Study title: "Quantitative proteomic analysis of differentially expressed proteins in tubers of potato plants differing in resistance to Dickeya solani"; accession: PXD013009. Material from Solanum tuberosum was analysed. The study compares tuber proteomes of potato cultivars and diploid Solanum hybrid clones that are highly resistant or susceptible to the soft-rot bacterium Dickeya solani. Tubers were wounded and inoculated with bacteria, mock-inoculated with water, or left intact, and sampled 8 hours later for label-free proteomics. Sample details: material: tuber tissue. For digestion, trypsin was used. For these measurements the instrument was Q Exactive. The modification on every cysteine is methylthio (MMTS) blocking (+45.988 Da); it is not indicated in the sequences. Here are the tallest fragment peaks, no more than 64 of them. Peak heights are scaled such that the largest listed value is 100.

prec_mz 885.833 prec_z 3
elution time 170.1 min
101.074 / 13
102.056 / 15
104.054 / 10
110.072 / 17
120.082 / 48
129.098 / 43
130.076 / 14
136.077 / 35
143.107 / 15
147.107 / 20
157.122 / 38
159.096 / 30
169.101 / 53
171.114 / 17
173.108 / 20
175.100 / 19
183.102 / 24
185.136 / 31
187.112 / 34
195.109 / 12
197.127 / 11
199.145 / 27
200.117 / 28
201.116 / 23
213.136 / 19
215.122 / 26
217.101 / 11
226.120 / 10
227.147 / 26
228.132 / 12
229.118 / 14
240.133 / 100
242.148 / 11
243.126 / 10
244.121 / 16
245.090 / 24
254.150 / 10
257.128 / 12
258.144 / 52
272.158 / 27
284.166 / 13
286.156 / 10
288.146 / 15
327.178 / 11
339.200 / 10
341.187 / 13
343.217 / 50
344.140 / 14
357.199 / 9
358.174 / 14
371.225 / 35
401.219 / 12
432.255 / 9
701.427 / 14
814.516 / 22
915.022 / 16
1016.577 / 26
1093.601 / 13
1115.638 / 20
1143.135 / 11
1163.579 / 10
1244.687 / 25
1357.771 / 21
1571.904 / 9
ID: VSAIVDEISGLTLLEVSDLGEVLRK
P(correct): 0.90
Mods: none | Molecular formula: C117H203N29O40 | Theoretical neutral mass: 2654.4742 Da | Explained intensity: 25% | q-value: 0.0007 | Observed mass: 2654.477 Da
Ion assignments: 701.43 y6, 814.52 y7, 1016.58 y9, 1115.64 y10, 1244.69 y11, 1357.77 y12, 1571.90 y14, 915.02 y17++, 1093.60 y20++, 1143.14 y21++, 258.14 b3, 240.13 b3-H2O, 102.06 immonium E